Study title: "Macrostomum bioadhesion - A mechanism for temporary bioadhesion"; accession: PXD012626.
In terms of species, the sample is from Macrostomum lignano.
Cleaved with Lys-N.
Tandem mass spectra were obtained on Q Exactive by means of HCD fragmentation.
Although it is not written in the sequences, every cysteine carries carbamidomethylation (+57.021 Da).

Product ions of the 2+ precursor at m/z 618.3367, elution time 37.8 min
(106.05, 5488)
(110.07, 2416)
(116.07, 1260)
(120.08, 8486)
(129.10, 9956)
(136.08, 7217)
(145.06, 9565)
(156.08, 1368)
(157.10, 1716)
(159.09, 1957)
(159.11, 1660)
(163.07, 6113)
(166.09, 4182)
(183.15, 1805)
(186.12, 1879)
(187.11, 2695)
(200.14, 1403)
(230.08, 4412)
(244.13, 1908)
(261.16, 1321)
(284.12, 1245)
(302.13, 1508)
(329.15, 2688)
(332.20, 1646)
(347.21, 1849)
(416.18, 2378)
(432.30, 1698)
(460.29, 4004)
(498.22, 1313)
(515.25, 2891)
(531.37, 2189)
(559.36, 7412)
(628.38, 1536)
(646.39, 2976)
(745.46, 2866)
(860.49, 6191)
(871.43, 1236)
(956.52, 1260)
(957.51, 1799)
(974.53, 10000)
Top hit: KAFIVSVDNVGS
Est. probability: 99%
Other contenders: -
Formula: C55H90N14O18 | Theoretical neutral mass: 1234.6558 Da | Error: +2.5 ppm | Explained intensity: 80% | Precursor neutral mass: 1234.659 Da | Order not fixed by the main ion series: K1-A2
Peaks accounted for: 106.05 = y1 | 120.08 = imm. F | 129.10 = int(VG-CO) | 145.06 = y2-H2O | 157.10 = int(VG) | 159.11 = int(VS-CO) | 163.07 = y2 | 187.11 = int(VS) | 200.14 = b2 | 230.08 = int(DN) | 244.13 = y3-H2O | 261.16 = int(FI) | 284.12 = int(SVD-H2O) | 302.13 = int(SVD) | 329.15 = int(VDN) | 332.20 = int(AFI) | 347.21 = b3 | 416.18 = int(SVDN) | 432.30 = a4 | 460.29 = b4 | 531.37 = a5 | 559.36 = b5 | 628.38 = b6-H2O | 646.39 = b6 | 745.46 = b7 | 860.49 = b8 | 956.52 = b9-H2O | 957.51 = b9-NH3 | 974.53 = b9